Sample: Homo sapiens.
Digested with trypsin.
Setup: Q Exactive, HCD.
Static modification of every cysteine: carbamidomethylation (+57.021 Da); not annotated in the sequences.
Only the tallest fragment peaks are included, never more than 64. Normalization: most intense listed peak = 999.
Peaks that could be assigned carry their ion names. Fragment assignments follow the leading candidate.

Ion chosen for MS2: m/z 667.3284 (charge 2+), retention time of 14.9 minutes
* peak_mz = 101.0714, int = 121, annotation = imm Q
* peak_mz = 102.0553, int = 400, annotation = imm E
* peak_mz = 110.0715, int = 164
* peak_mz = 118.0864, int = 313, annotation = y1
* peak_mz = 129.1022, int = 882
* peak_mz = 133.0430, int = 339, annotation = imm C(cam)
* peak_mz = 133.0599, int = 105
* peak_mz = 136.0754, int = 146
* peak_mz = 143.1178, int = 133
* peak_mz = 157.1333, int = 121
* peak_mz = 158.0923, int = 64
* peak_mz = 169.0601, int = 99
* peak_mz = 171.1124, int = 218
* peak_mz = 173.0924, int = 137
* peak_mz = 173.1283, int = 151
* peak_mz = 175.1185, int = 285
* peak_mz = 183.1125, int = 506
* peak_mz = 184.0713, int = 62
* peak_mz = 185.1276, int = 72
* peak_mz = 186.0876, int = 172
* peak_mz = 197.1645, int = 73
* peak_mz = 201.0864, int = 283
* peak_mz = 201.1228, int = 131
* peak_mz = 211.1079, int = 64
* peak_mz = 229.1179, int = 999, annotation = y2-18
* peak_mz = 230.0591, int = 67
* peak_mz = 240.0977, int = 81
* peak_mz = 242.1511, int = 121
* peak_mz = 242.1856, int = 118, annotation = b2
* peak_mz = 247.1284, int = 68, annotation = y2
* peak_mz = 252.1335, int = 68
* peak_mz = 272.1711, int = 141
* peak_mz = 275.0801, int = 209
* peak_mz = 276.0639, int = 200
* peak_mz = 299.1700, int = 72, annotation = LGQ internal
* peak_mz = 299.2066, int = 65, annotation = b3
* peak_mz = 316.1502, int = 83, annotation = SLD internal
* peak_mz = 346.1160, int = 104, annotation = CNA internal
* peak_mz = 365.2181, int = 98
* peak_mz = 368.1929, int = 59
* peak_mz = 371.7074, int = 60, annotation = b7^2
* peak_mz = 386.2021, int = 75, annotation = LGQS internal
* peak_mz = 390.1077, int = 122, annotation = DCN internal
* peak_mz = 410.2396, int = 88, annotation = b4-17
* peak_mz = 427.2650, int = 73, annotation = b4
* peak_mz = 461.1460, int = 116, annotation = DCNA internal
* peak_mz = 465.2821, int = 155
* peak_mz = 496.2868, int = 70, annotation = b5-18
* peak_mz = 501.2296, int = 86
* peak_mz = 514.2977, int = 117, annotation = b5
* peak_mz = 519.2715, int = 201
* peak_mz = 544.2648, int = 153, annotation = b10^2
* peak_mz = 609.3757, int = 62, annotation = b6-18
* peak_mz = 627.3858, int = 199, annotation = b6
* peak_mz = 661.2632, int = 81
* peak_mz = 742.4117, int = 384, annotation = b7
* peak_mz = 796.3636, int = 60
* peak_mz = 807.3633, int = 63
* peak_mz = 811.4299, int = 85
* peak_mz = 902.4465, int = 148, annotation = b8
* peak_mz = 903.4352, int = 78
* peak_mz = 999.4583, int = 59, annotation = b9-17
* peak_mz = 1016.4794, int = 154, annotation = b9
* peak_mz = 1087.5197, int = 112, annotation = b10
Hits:
- KLGQSLDCNAEV	0.99
Mods: only the fixed ones | Molecular formula: C54H92N16O21S | Precursor mass error: +5.9 ppm | Cleavages seen: 10 of 11 | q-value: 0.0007 | Protein: Kininogen-1 (KNG1, P01042) | Location: 344-355 | Precursor neutral mass: 1332.642 Da | Stretches of unproven order: K1-L2